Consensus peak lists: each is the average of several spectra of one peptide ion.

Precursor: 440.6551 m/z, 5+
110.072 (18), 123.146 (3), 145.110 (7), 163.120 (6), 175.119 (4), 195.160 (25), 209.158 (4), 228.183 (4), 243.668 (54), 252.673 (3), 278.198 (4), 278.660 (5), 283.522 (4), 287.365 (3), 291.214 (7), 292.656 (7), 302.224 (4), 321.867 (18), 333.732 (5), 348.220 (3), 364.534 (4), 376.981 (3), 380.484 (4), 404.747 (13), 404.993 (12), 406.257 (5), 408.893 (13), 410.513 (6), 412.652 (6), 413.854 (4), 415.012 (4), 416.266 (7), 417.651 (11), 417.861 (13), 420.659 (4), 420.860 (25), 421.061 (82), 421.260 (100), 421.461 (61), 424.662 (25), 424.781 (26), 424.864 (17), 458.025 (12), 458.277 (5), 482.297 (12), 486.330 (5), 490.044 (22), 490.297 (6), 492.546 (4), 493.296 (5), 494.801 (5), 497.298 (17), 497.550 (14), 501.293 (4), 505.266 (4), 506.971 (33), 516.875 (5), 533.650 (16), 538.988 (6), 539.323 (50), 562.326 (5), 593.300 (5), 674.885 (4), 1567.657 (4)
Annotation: y1 291.214, y4^2 424.781, y4^3 283.522, y5^2 482.297, y5^3 321.867, y9^3 506.971, y10^3 539.323, b1^2 209.158, b2^2 292.656, y4-NH3^2 416.266, b2-H3PO4 486.330, b2-H3PO4^2 243.668, p-H3PO4^5 421.061, tag ion 145.110, p-H3PO4^5 isotope 421.260, p-H3PO4^5 2nd isotope 421.461
Assignment: [iTRAQ4plex]-K[iTRAQ4plex]S[Phospho]PPK[iTRAQ4plex]ADDK[iTRAQ4plex]ERK[iTRAQ4plex]
Assignment confidence: 0.99
Could also be: n/a
Modifications: an iTRAQ 4-plex tag on the N-terminus, an iTRAQ 4-plex tag on K1, phosphorylation on S2, an iTRAQ 4-plex tag on K5, an iTRAQ 4-plex tag on K9 and an iTRAQ 4-plex tag on K12
Molecular formula: C79[13C]15H164N24[15N]5O28P
Calculated mass: 2198.2393 Da
Explained intensity: 54%
Source protein: Peptidyl-prolyl cis-trans isomerase G (Ppig, A2AR02)

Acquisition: Source organism: Mus musculus. The technique used to fragment the peptides was HCD.